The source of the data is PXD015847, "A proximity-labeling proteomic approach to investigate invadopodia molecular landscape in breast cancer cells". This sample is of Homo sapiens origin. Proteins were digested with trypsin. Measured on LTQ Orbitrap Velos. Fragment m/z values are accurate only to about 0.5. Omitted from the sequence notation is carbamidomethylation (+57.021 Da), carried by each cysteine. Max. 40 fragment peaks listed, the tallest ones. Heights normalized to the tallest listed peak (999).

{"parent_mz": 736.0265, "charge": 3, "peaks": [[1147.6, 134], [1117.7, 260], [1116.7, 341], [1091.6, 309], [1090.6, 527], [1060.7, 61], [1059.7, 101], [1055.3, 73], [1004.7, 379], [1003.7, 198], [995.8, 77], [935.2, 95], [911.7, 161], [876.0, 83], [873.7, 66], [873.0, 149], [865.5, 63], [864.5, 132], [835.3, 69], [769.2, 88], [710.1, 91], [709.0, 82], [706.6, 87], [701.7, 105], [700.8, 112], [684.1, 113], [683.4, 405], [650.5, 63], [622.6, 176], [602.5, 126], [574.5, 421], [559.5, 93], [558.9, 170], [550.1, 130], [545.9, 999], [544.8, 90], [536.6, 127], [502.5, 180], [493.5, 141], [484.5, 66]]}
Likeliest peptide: no confident match
Precursor neutral mass: 2205.058 Da